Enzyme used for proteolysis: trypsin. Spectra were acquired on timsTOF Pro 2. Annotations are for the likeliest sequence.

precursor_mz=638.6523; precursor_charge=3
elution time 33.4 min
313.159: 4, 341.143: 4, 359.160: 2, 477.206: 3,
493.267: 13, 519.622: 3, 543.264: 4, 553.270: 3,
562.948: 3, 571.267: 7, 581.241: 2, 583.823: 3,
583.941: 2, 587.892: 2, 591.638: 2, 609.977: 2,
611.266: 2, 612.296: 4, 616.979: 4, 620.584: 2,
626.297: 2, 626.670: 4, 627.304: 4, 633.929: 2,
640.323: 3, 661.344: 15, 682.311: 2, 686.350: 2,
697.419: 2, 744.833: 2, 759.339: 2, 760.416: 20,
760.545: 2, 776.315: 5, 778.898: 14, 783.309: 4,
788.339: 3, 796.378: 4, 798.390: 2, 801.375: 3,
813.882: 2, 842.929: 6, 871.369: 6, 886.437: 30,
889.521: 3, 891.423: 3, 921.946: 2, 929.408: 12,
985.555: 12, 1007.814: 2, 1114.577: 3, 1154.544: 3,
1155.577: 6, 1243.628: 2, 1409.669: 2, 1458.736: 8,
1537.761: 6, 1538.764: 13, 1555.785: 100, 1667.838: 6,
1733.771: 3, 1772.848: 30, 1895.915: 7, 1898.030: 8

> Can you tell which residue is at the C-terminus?
K, lysine.

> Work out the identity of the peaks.
b4-H2O (341.143), b4 (359.160), y9++ (493.267), int(PSKEE) (571.267), b12++ (627.304), y6 (661.344), y12++ (686.350), y7 (760.416), y15++ (842.929), y16++ (886.437), y17++ (921.946), b9 (929.408), y10 (1114.577), b11 (1154.544), y11 (1243.628), y13 (1458.736), y14-H2O (1537.761), y14-NH3 (1538.764), y14 (1555.785), y15-NH3 (1667.838)

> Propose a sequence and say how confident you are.
AASEPSKEEPQVEQLGSK
Match probability: 99%
Close rivals: none